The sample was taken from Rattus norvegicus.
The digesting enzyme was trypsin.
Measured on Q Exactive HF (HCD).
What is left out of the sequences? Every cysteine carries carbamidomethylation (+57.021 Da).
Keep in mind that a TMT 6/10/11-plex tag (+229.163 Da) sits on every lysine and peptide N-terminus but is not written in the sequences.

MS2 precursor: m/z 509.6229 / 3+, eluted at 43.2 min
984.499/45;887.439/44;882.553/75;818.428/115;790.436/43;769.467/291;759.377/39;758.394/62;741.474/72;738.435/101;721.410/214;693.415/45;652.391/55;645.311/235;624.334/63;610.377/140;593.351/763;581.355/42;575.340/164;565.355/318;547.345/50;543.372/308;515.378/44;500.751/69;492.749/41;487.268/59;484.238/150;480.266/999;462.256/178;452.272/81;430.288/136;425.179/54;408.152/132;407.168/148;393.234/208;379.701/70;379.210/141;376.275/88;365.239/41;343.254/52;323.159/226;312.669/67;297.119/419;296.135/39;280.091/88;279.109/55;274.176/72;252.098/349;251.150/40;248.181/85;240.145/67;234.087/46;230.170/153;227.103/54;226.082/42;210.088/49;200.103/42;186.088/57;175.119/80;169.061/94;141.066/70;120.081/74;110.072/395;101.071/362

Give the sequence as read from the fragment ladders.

The 3+ precursor ion, m/z 509.6229, has neutral mass 1525.847 Da.

The y series is read from the C-terminus and starts from water plus a proton (19.018):
y1 175.119: +156.101 = R
y3 379.210: +204.091 = a mass that would fit F + G
y5 645.311: +266.101 = a mass that would fit E + H
y6 758.394: +113.083 = L/I
y7 887.439: +129.045 = E
y8 984.499: +97.060 = P
The last y ion falls 542.36 short of MH+, which corresponds to an unassigned stretch

b ions: N-terminus first, starting mass one proton (1.007):
b1 343.254: +342.247 = L/I with the terminal +229.16
b2 430.288: +87.034 = S
b3 543.372: +113.084 = L/I
b5 769.467: +226.095 = a mass that would fit E + P
b6 882.553: +113.086 = L/I

These singly charged ions give only part of the sequence: LSLPEL(266.101 Da)(204.091 Da)R. Any L could be I.

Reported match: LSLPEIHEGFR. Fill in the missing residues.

Gap 266.101 -> HE (266.102)
Gap 204.091 -> GF (204.090)
The peptide's calculated mass is 1525.846 Da.

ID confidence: 99%
Explained peaks: 110.072 imm(H), 120.081 imm(F), 175.119 y1, 230.170 intact tag, 323.159 y5 2+, 343.254 b1, 379.210 y3, 379.701 y6 2+, 430.288 b2, 484.238 y8-NH3 2+, 492.749 y8 2+, 515.378 a3, 543.372 b3, 645.311 y5, 741.474 a5, 758.394 y6, 769.467 b5, 882.553 b6, 887.439 y7, 984.499 y8